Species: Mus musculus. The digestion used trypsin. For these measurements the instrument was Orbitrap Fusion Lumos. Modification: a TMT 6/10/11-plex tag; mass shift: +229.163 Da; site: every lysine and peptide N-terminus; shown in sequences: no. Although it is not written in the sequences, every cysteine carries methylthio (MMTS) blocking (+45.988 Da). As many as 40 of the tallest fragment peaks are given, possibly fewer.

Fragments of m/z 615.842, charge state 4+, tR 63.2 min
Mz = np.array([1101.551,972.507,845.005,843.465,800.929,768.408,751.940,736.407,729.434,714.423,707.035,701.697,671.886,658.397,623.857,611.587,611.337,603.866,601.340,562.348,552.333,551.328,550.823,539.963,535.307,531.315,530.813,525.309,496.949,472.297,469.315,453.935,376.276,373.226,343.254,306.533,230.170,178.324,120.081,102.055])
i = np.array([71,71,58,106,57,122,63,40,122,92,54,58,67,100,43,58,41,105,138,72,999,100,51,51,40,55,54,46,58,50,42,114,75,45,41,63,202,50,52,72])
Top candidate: IEELEEEIEAERASRAK 99%
Mods: only the fixed ones
Chemical formula: C99[13C]8H180N26[15N]2O37
Calculated monoisotopic mass: 2459.3273 Da
Measured neutral mass: 2459.339 Da
Residues whose order the peaks leave open: A10-E11, R12-A16
Identified fragments: 102.06 immonium E; 230.17 whole tag; 306.53 y6 3+; 343.25 b1; 373.23 y8 3+; 376.28 y1; 453.94 y10 3+; 472.30 b2; 496.95 y11 3+; 539.96 y12 3+; 550.82 y8-NH3 2+; 601.34 b3; 611.34 prec-H2O 4+; 611.59 prec-NH3 4+; 623.86 y9 2+; 671.89 y10-NH3 2+; 714.42 b4; 736.41 y11-NH3 2+; 800.93 y12-NH3 2+; 843.47 b5; 972.51 b6; 1101.55 b7